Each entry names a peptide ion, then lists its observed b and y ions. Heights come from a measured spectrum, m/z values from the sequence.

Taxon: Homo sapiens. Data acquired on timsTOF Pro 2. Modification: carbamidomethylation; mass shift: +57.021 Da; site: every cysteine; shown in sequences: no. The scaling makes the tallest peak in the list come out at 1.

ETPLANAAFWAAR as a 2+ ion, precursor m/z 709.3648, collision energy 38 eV
Mz:317.193, height:1.000, annotation:y3; Mz:441.234, height:0.716, annotation:b4; Mz:503.272, height:0.800, annotation:y4; Mz:512.271, height:0.769, annotation:b5; Mz:626.314, height:0.568, annotation:b6
Mz:650.341, height:0.516, annotation:y5; Mz:697.352, height:0.421, annotation:b7; Mz:721.378, height:0.779, annotation:y6; Mz:768.389, height:0.484, annotation:b8; Mz:792.415, height:0.610, annotation:y7
Mz:906.458, height:0.653, annotation:y8; Mz:977.495, height:0.653, annotation:y9; Mz:1090.579, height:0.516, annotation:y10; Mz:1101.536, height:0.432, annotation:b10; Mz:1187.632, height:0.642, annotation:y11

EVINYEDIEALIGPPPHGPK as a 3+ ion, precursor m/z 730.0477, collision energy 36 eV
Mz:229.118, height:0.320, annotation:b2; Mz:365.206, height:0.591, annotation:y7(2+); Mz:393.716, height:0.483, annotation:y8(2+); Mz:450.259, height:0.049, annotation:y9(2+); Mz:535.299, height:0.325, annotation:y5
Mz:619.309, height:0.517, annotation:b5; Mz:632.352, height:0.330, annotation:y6; Mz:663.382, height:0.522, annotation:y13(2+); Mz:729.404, height:0.350, annotation:y7; Mz:785.417, height:0.296, annotation:y15(2+)
Mz:786.426, height:1.000, annotation:y8; Mz:863.378, height:0.187, annotation:b7; Mz:899.510, height:0.389, annotation:y9; Mz:923.970, height:0.310, annotation:y17(2+); Mz:976.462, height:0.222, annotation:b8
Mz:980.512, height:0.044, annotation:y18(2+); Mz:1012.594, height:0.207, annotation:y10; Mz:1030.047, height:0.369, annotation:y19(2+); Mz:1083.631, height:0.192, annotation:y11; Mz:1105.505, height:0.246, annotation:b9
Mz:1176.542, height:0.212, annotation:b10; Mz:1212.674, height:0.049, annotation:y12; Mz:1289.626, height:0.148, annotation:b11

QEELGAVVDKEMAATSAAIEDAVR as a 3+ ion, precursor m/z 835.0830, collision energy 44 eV
Mz:345.224, height:0.444, annotation:y3; Mz:557.257, height:0.385, annotation:b5; Mz:589.294, height:0.667, annotation:y5; Mz:702.378, height:0.385, annotation:y6; Mz:773.415, height:0.474, annotation:y7
Mz:830.398, height:1.000, annotation:b16(2+); Mz:844.452, height:0.844, annotation:y8; Mz:931.484, height:0.355, annotation:y9; Mz:1002.507, height:0.600, annotation:y20(2+); Mz:1103.569, height:0.355, annotation:y11
Mz:1115.531, height:0.304, annotation:b22(2+); Mz:1123.570, height:0.444, annotation:y22(2+); Mz:1329.635, height:0.133, annotation:b12

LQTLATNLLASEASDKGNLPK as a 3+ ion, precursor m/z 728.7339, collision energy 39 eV
Mz:242.150, height:0.543, annotation:b2; Mz:244.166, height:0.575, annotation:y2; Mz:343.198, height:0.465, annotation:b3; Mz:357.250, height:0.551, annotation:y3; Mz:456.282, height:0.386, annotation:b4
Mz:527.319, height:0.457, annotation:b5; Mz:573.293, height:0.693, annotation:y11(2+); Mz:608.812, height:0.173, annotation:y12(2+); Mz:656.409, height:0.527, annotation:y6; Mz:665.354, height:0.543, annotation:y13(2+)
Mz:721.896, height:1.000, annotation:y14(2+); Mz:771.436, height:0.417, annotation:y7; Mz:778.918, height:0.590, annotation:y15(2+); Mz:829.441, height:0.441, annotation:y16(2+); Mz:855.493, height:0.315, annotation:b8
Mz:858.468, height:0.370, annotation:y8; Mz:864.960, height:0.834, annotation:y17(2+); Mz:921.502, height:0.685, annotation:y18(2+); Mz:929.505, height:0.512, annotation:y9; Mz:972.026, height:0.953, annotation:y19(2+)
Mz:1058.548, height:0.220, annotation:y10; Mz:1145.580, height:0.606, annotation:y11; Mz:1216.617, height:0.291, annotation:y12; Mz:1329.701, height:0.409, annotation:y13

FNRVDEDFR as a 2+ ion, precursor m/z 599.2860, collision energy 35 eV
Mz:322.187, height:1.000, annotation:y2; Mz:437.214, height:0.100, annotation:y3; Mz:566.257, height:0.889, annotation:y4; Mz:632.315, height:0.456, annotation:b5; Mz:681.284, height:0.478, annotation:y5
Mz:780.352, height:0.378, annotation:y6; Mz:876.385, height:0.855, annotation:b7; Mz:936.453, height:0.833, annotation:y7

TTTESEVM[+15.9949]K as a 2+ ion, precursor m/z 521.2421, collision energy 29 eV
Mz:203.103, height:0.716, annotation:b2; Mz:304.150, height:0.743, annotation:b3; Mz:393.217, height:0.385, annotation:y3; Mz:433.193, height:0.707, annotation:b4; Mz:522.259, height:0.550, annotation:y4
Mz:609.291, height:0.596, annotation:y5; Mz:649.268, height:0.211, annotation:b6; Mz:738.334, height:0.633, annotation:y6; Mz:748.336, height:0.165, annotation:b7; Mz:839.382, height:1.000, annotation:y7
Mz:940.429, height:0.477, annotation:y8

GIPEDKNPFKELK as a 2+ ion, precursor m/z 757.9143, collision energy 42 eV
Mz:260.197, height:0.632, annotation:y2; Mz:389.239, height:1.000, annotation:y3; Mz:640.330, height:0.397, annotation:b6; Mz:664.403, height:0.272, annotation:y5; Mz:754.373, height:0.654, annotation:b7
Mz:761.456, height:0.691, annotation:y6; Mz:851.426, height:0.346, annotation:b8; Mz:875.499, height:0.294, annotation:y7; Mz:998.494, height:0.676, annotation:b9; Mz:1003.594, height:0.419, annotation:y8
Mz:1118.620, height:0.463, annotation:y9; Mz:1126.589, height:0.177, annotation:b10; Mz:1247.663, height:0.243, annotation:y10; Mz:1344.716, height:0.574, annotation:y11; Mz:1368.716, height:0.066, annotation:b12